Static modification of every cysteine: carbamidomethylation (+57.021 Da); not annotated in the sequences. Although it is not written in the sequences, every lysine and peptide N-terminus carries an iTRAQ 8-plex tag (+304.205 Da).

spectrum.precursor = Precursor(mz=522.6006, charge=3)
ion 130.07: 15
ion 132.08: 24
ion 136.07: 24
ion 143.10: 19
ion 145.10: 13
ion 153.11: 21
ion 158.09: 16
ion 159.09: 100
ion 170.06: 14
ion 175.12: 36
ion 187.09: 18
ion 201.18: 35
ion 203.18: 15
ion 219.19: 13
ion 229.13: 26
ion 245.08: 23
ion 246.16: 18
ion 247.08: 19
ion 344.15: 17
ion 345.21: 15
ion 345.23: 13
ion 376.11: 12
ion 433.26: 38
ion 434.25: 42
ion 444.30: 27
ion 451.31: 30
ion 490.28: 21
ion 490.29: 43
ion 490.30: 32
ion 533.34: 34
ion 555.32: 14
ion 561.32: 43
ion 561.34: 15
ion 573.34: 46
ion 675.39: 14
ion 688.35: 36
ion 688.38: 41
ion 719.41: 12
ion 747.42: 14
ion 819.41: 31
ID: QGAWMDEVVAR - 99%
Molecular formula: C61[13C]7H108N19[15N]O20S
Calculated mass: 1564.7975 Da
Cleavages seen: 10 of 10
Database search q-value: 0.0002
Neutral mass: 1564.780 Da
Residues whose order the peaks leave open: none
Annotation: 158.09 y1-NH3+; 159.09 W immonium; 175.12 y1+; 229.13 y2-NH3+; 245.08 DE internal; 246.16 y2+; 247.08 MD internal; 344.15 DEV internal; 345.23 y3+; 376.11 MDE internal; 433.26 b1+; 444.30 y4+; 490.29 b2+; 533.34 a3+; 555.32 y5-H2O+; 561.32 b3+; 573.34 y5+; 688.35 y6+; 719.41 a4+; 747.42 b4+; 819.41 y7+

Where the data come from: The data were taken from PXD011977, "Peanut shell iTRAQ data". Material from Arachis hypogaea was analysed. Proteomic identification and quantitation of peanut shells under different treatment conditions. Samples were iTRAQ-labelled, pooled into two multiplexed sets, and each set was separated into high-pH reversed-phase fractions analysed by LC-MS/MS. Experimental condition: run type: fraction series; material: shell; extract: high-pH reversed-phase peptide fraction; itraq channels: mixed treatment conditions. The protease used was trypsin. Analysis was carried out on TripleTOF 5600.